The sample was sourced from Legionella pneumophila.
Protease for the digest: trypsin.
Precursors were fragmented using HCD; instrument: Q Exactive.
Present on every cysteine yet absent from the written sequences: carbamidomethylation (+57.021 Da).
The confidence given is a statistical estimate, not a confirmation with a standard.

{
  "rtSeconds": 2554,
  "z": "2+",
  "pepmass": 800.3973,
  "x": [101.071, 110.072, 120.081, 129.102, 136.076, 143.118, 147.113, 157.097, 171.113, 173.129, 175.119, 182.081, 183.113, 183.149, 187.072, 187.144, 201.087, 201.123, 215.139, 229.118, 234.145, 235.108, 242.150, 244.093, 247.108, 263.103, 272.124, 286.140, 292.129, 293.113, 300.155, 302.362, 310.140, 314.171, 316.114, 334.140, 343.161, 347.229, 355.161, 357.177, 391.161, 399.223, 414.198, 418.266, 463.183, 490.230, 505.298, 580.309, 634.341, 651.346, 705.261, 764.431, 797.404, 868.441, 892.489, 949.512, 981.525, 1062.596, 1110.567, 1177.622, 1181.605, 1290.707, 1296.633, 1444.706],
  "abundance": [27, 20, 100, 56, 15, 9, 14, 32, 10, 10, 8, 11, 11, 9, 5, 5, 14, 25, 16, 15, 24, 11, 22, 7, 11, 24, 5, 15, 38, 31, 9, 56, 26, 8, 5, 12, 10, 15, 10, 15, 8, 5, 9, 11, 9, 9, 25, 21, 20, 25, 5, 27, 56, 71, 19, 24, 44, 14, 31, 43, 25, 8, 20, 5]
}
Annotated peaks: 120.081 = immonium F; 129.102 = a2; 136.076 = immonium Y; 147.113 = y1; 157.097 = b2; 173.129 = internal LS-CO; 183.113 = internal LS-H2O; 187.072 = internal DA; 201.087 = internal AE; 201.123 = internal LS; 234.145 = y2; 235.108 = internal AY; 263.103 = internal FD; 293.113 = internal YE; 314.171 = internal AEL; 316.114 = internal DAE; 334.140 = internal FDA; 347.229 = y3; 418.266 = y4; 463.183 = internal FDAE; 490.230 = b5; 505.298 = y5; 634.341 = y6; 797.404 = y7; 868.441 = y8; 981.525 = y9; 1110.567 = y10; 1181.605 = y11; 1296.633 = y12
Match: GVFDAELAYESALSK (high)
Mods: none
Elemental formula: C72H110N16O25
Precursor error: -1.7 ppm
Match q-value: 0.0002
Precursor neutral mass: 1598.780 Da
Termini: one end was not made by the enzyme
Residues whose order the peaks leave open: G1-V2